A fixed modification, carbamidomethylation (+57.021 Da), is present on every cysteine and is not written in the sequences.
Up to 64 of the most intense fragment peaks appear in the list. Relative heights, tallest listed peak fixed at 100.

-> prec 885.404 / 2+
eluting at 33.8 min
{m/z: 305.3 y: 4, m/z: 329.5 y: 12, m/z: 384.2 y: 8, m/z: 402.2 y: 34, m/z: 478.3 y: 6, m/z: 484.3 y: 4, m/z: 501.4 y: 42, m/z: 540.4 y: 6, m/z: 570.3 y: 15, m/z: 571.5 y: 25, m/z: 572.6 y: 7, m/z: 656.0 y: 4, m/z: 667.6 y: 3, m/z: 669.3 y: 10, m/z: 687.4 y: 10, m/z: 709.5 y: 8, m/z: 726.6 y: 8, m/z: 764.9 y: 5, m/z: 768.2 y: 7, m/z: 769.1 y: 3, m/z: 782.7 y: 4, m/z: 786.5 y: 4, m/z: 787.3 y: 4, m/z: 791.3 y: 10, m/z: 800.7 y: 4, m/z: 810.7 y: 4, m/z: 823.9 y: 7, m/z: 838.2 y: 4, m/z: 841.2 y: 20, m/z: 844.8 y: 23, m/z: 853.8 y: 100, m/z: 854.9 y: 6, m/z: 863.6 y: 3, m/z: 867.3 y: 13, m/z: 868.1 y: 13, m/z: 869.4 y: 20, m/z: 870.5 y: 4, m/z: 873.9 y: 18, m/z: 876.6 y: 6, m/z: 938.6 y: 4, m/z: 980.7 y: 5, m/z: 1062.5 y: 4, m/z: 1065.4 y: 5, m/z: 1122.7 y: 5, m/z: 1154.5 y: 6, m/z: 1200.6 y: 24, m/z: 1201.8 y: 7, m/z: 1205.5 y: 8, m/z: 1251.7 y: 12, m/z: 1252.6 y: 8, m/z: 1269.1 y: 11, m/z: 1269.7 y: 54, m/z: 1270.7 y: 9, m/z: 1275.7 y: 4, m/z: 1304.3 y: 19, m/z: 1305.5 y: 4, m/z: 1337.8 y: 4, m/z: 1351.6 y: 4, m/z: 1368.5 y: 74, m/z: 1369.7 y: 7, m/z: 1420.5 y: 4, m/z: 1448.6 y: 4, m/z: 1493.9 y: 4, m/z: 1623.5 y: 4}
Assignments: {"y3": 305.3, "y4": 402.2, "y5": 501.4, "y7": 687.4, "y8": 786.5, "y12": 1200.6, "y13": 1337.8, "y14^2": 726.6, "y15^2": 791.3, "b4": 570.3, "b6": 768.2, "b10": 1154.5, "b11": 1269.7, "b12": 1368.5, "b15": 1623.5, "y4-H2O": 384.2, "y5-NH3": 484.3, "b9-H2O": 1065.4, "b11-H2O": 1251.7, "b12-NH3": 1351.6, "b13-NH3": 1448.6, "a7": 869.4, "y7-H2O or y13^2": 669.3, "parent-H2O^2": 876.6, "b6 iso1": 769.1, "y12 iso1": 1201.8, "b11 iso1": 1270.7, "b12 iso1": 1369.7}
Candidate sequences: {"(+42.01)-M(+15.99)ENHPTESVADVPTGK": "secure"}
Modifications: acetylation on the N-terminus and oxidation on M1 | Calculated monoisotopic mass: 1768.7938 Da | Bonds covered: 12 of 15 | Protein: Endosomal trafficking protein RME-8, putative (Tb06.2N9.230, Q584Z0) | Species: Trypanosoma brucei

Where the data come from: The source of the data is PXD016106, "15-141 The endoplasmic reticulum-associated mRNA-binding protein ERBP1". The analysed material came from Trypanosoma brucei. Recorded for this sample: material: bloodstream-form cells, affinity-purified protein complexes; extract: tandem affinity purification eluate. Cleaved with trypsin. Spectra were acquired by CID fragmentation; the instrument was LTQ Orbitrap. Fragment masses are of low resolution, good to about 0.5 m/z.